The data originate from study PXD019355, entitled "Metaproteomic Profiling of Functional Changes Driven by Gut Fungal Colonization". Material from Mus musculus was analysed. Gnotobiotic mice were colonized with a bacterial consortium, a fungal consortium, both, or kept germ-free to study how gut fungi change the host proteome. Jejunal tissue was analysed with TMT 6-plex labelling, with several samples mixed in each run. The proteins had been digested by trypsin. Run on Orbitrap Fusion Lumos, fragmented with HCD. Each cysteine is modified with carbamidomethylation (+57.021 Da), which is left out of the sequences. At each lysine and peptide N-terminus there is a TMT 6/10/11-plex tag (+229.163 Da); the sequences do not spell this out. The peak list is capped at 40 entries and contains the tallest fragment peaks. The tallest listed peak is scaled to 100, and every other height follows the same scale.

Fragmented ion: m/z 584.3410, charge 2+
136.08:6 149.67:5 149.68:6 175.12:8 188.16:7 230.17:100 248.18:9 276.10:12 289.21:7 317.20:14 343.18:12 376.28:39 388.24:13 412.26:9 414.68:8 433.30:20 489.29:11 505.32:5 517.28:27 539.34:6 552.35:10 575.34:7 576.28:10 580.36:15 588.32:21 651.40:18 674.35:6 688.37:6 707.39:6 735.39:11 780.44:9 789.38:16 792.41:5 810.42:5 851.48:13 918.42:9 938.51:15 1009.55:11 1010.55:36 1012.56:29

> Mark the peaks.
376.28  y1 +K
433.30  y2 +G
580.36  y3 +F
651.40  y4 +A
780.44  y5 +E
851.48  y6 +A
317.20  b1 +S
388.24  b2 +A
517.28  b3 +E
588.32  b4 +A
735.39  b5 +F
792.41  b6 +G
289.21  a1
489.29  a3
707.39  a5
575.34  precursor-H2O++
230.17  cleaved tag

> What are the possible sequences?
{"SAEAFGK": "99%"}

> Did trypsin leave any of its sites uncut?
No missed sites.

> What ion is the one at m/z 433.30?
m/z 433.30 = y2; the last 2 residues (GK), charge 1+.